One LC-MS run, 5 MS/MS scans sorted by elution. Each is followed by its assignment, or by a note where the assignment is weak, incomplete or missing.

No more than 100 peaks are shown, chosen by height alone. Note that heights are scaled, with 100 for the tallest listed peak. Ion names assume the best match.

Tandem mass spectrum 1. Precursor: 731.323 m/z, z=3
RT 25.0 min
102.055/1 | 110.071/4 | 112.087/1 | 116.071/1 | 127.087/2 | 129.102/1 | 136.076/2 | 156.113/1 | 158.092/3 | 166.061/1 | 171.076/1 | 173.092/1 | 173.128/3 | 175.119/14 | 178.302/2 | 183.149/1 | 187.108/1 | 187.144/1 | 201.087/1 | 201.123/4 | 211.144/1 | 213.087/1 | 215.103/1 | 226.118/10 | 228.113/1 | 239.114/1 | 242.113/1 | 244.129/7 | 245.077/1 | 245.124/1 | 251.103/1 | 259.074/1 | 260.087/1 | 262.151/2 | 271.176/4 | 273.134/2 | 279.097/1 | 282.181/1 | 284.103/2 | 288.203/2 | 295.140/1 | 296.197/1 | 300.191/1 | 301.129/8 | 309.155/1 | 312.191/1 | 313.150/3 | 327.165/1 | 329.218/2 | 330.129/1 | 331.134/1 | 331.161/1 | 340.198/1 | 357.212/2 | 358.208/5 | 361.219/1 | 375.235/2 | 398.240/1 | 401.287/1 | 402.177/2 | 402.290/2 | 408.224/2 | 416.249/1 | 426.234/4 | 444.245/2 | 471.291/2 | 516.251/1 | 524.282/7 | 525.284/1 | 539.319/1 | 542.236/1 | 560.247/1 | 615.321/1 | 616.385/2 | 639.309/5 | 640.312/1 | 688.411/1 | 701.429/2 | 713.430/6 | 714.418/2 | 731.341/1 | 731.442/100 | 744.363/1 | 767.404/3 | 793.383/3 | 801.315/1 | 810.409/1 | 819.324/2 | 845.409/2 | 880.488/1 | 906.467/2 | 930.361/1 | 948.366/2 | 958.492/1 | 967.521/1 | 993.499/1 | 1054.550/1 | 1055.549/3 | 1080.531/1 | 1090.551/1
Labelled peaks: no ion series assigned
Candidates: no reliable match
Neutral mass: 2190.947 Da

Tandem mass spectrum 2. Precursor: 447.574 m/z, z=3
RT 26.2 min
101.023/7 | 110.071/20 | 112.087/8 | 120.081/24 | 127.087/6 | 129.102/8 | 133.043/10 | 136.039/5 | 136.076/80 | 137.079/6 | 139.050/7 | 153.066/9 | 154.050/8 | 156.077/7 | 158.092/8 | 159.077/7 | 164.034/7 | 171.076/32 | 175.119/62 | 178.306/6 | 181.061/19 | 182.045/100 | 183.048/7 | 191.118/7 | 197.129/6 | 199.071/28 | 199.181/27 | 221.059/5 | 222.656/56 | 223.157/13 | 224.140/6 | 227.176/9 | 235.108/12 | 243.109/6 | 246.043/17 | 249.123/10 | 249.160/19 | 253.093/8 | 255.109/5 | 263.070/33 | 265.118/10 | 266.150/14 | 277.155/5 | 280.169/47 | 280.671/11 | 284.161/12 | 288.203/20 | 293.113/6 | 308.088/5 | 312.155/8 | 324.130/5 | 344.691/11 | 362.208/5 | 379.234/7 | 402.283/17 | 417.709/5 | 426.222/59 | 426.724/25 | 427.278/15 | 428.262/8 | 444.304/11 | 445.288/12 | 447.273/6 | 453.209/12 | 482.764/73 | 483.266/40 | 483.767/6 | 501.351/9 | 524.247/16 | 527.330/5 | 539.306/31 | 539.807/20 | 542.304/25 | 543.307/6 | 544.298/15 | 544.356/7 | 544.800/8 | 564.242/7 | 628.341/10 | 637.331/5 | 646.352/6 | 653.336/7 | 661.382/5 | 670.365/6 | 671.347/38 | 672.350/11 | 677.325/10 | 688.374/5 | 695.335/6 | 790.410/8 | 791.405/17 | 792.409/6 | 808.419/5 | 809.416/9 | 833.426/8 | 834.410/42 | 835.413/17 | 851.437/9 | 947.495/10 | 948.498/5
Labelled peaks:
- y1, 175.119
- y3, 445.288
- y4, 544.356
- b4, 453.209
- b5, 524.247
- b6, 637.331
- y1-NH3, 158.092
- y3-H2O, 427.278
- y3-NH3, 428.262
- y4-NH3, 527.330
- imm(H), 110.071
- imm(R-NH3), 112.087
- imm(C(cam)), 133.043
Candidates:
1. SLHDALC[+57.0215]VVK[+43.0058]R	40%
2. anything else	60%
Neutral mass: 1339.700 Da

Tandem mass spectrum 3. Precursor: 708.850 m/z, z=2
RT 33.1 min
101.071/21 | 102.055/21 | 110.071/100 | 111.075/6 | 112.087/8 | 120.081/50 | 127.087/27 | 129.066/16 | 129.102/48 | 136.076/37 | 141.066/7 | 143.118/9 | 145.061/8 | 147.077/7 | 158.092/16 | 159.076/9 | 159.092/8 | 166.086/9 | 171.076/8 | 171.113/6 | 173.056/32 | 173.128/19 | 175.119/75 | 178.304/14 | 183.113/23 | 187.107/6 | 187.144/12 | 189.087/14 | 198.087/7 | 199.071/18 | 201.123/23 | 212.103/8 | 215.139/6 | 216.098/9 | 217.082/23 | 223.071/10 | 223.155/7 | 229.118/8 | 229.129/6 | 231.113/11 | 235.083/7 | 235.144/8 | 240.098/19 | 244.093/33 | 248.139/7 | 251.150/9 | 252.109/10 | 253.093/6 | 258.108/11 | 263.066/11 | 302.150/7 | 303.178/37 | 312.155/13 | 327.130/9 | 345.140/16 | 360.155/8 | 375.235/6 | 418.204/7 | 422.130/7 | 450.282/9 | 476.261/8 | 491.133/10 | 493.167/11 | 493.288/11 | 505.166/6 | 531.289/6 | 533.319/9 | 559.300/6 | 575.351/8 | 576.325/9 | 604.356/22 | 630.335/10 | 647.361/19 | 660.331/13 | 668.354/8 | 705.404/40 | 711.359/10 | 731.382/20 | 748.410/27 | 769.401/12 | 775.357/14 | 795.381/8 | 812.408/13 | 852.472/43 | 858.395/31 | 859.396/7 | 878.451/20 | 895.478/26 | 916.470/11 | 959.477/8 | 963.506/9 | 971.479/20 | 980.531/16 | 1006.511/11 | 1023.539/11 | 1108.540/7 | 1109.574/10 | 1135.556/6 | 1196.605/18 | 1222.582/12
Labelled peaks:
- y1, 175.119
- y3, 493.288
- y5, 711.359
- y6, 812.408
- y7, 959.477
- b2, 201.123
- y1-NH3, 158.092
- y3-NH3, 476.261
- y4-CH4SO, 576.325
- y5-CH4SO, 647.361
- y6-CH4SO, 748.410
- y6-NH3, 795.381
- y7-CH4SO, 895.478
- y8-CH4SO, 1023.539
- b2-H2O, 183.113
- b3-H2O, 312.155
- a2, 173.128
- imm(Q), 101.071
- imm(E), 102.055
- imm(R-NH3), 112.087
- imm(F), 120.081
Candidates:
1. ISEQFTAM[+15.9949]FK[+43.0058]R	90%
Monoisotopic mass: 1415.6867 Da
Explained intensity: 27%
Neutral mass: 1415.685 Da

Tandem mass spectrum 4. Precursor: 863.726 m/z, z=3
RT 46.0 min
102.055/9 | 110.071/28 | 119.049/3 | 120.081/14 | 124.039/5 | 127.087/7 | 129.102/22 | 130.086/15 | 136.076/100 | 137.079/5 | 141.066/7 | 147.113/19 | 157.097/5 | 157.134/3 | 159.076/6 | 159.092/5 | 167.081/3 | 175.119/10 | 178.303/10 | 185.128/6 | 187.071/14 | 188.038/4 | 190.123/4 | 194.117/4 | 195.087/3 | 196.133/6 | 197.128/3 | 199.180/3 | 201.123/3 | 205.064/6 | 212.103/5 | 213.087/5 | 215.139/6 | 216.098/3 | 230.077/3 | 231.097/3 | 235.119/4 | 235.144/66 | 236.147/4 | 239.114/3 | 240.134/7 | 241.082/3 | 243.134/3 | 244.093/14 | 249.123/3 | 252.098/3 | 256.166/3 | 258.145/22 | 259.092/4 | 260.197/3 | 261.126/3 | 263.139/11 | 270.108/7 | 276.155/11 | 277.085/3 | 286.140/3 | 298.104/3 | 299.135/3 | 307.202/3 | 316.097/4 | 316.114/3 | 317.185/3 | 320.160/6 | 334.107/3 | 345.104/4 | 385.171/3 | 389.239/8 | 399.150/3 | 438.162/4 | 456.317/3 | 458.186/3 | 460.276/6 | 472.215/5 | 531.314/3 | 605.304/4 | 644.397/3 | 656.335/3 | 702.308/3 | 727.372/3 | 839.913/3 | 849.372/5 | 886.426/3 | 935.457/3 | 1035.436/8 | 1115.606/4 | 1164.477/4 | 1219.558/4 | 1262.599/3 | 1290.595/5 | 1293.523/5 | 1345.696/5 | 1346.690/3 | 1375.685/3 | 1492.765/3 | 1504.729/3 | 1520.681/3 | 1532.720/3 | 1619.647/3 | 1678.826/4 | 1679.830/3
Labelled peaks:
- y1, 147.113
- y2, 276.155
- y3, 389.239
- y4, 460.276
- y5, 531.314
- y6, 644.397
- y10, 1115.606
- y12, 1345.696
- y13, 1492.765
- y15, 1678.826
- y15^2+, 839.913
- b2, 263.139
- b3, 320.160
- y1-H2O, 129.102
- y1-NH3, 130.086
- y2-H2O, 258.145
- a2, 235.144
- internal-VG, 157.097
- internal-LA-CO, 157.134
- internal-GE-CO, 159.076
- internal-LA, 185.128
- internal-GE, 187.071
- internal-GM[+15.9949], 205.064
- internal-TE-H2O, 213.087
- internal-LE-CO, 215.139
- internal-TE, 231.097
- internal-EE-H2O, 241.082
- internal-LE, 243.134
- internal-GEG, 244.093
- internal-FT, 249.123
- internal-LAA, 256.166
- internal-EE, 259.092
- internal-M[+15.9949]E, 277.085
- internal-VGE, 286.140
- internal-EEG-H2O, 298.104
- internal-EGM[+15.9949]-H2O, 316.097
- internal-EEG, 316.114
- internal-EGM[+15.9949], 334.107
- internal-ARED, 472.215
- imm(E), 102.055
- imm(F), 120.081
- imm(Y), 136.076
- imm(Y) isotope, 137.079
- a2 isotope, 236.147
- y12 isotope, 1346.690
- y15 isotope, 1679.830
Candidates:
1. YVGEGM[+15.9949]EEGEFTEAREDLAALEK	99%
Monoisotopic mass: 2588.1588 Da
Explained intensity: 65%
Neutral mass: 2588.156 Da

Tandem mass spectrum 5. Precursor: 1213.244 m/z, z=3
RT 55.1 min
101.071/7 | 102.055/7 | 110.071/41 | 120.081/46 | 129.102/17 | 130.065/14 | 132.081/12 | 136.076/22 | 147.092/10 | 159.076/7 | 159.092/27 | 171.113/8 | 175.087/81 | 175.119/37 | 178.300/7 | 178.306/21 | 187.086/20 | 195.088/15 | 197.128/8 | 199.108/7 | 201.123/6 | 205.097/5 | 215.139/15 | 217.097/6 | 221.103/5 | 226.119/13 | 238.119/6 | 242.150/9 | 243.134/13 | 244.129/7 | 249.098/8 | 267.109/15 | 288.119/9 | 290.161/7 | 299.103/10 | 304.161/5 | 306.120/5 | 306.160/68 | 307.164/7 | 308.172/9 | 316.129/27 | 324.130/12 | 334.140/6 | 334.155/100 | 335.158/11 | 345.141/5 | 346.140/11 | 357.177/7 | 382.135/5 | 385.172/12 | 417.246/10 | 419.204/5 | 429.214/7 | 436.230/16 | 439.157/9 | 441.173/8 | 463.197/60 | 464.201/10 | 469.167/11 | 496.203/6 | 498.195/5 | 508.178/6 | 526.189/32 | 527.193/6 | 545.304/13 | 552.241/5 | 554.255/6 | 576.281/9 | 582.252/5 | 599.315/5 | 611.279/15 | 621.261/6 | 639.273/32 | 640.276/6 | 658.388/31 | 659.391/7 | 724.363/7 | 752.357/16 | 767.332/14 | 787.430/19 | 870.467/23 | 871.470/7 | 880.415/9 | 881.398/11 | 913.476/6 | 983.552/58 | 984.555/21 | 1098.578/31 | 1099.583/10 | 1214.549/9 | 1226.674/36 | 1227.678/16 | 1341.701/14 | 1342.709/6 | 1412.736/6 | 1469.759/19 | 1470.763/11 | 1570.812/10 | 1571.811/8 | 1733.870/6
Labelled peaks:
- y1, 175.119
- y2, 304.161
- y3, 417.246
- y4, 545.304
- y5, 658.388
- y6, 787.430
- b2, 334.155
- b3, 463.197
- b4, 576.281
- y7-CH4SO, 870.467
- y8-CH4SO, 983.552
- y9-CH4SO, 1098.578
- y10-CH4SO, 1226.674
- y11-CH4SO, 1341.701
- y12-CH4SO, 1412.736
- y13-CH4SO, 1469.759
- y14-CH4SO, 1570.812
- y15-CH4SO, 1733.870
- a2, 306.160
- internal-TGE, 288.119
- internal-EHG-H2O, 306.120
- internal-HGI, 308.172
- internal-EHG, 324.130
- internal-TGAD, 345.141
- internal-DEH, 382.135
- internal-PTGE, 385.172
- internal-WEI, 429.214
- internal-HGIQ, 436.230
- internal-DEHG, 439.157
- internal-SDEH, 469.167
- imm(Q), 101.071
- imm(E), 102.055
- imm(H), 110.071
- imm(F), 120.081
- imm(Y), 136.076
- imm(W), 159.092
- a2 isotope, 307.164
- b2 isotope, 335.158
- b3 isotope, 464.201
- y5 isotope, 659.391
- y7-CH4SO isotope, 871.470
- y8-CH4SO isotope, 984.555
- y9-CH4SO isotope, 1099.583
- y10-CH4SO isotope, 1227.678
- y11-CH4SO isotope, 1342.709
- y13-CH4SO isotope, 1470.763
- y14-CH4SO isotope, 1571.811
Candidates:
1. FWEIISDEHGIQPTGEYTGADKDLM[+15.9949]ELQLER as its M+1 isotope	90%
Monoisotopic mass: 3635.7090 Da
Explained intensity: 60%
Species: Scylla paramamosain
Neutral mass: 3636.710 Da (M+1 peak)

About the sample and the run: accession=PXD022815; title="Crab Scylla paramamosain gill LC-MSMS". The sample derives from Scylla paramamosain. Protease: trypsin. Instrument: Orbitrap Fusion Lumos (fragmentation by HCD).